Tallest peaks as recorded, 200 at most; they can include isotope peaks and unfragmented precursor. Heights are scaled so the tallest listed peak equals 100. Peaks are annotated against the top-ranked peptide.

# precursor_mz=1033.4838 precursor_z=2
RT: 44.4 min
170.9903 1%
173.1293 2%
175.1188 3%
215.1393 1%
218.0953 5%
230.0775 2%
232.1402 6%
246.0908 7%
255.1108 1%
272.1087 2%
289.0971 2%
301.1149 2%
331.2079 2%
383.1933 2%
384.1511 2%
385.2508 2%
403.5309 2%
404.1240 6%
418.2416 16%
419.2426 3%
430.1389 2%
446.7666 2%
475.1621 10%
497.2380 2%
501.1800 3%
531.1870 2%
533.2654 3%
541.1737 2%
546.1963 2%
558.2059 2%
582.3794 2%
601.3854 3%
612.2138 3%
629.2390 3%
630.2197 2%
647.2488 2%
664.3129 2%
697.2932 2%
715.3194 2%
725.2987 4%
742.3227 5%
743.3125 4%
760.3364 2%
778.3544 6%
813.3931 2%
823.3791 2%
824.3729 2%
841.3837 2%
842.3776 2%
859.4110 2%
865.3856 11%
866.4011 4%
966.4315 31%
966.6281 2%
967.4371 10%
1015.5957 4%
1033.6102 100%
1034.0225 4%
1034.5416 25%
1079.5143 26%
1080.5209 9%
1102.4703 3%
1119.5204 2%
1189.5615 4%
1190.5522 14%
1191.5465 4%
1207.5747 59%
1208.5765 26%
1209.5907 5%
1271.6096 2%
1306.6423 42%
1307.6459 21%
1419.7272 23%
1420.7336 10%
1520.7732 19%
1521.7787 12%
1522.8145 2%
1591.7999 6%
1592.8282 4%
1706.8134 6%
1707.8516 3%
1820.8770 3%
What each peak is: 175.1188 = y1 +R | 232.1402 = y2 +G | 331.2079 = y3 +V | 418.2416 = y4 +S | 533.2654 = y5 +D | 664.3129 = y6 +M | 778.3544 = y7 +N | 865.3856 = y8 +S | 966.4315 = y9 +T | 1079.5143 = y10 +I | 1207.5747 = y11 +Q | 1306.6423 = y12 +V | 1419.7272 = y13 +L | 1520.7732 = y14 +T | 1591.7999 = y15 +A | 1706.8134 = y16 +D | 1820.8770 = y17 +N | 246.0908 = b2 +AC(pam) | 475.1621 = b4 +ND | 546.1963 = b5 +A | 647.2488 = b6 +T | 760.3364 = b7 +L | 859.4110 = b8 +V | 1189.5615 = y11-H2O | 1190.5522 = y11-NH3 | 629.2390 = b6-H2O | 630.2197 = b6-NH3 | 742.3227 = b7-H2O | 743.3125 = b7-NH3 | 841.3837 = b8-H2O | 1271.6096 = b12-NH3 | 218.0953 = a2 | 215.1393 = internal-TL | 230.0775 = internal-ND | 289.0971 = internal-C(pam)N | 301.1149 = internal-NDA | 404.1240 = internal-C(pam)ND | 419.2426 = y4+i | 967.4371 = y9+i | 1080.5209 = y10+i | 1191.5465 = y11-NH3+i | 1208.5765 = y11+i | 1307.6459 = y12+i | 1420.7336 = y13+i | 1521.7787 = y14+i
Interpretation: AC(pam)NDATLVQITSNMDSVGR
Probability correct: 75%

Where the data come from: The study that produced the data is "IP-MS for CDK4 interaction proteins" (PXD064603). The specimen is from Homo sapiens. Sample conditions: strain: HEK-293T; material: cells; genotype: Flag-CDK4 overexpression; treatment: anti-Flag immunoprecipitation; time: 48 h after transfection; extract: Flag M2-agarose pull-down, SDS-PAGE. The proteins were cleaved with trypsin. Acquisition: HCD on Orbitrap Fusion Lumos.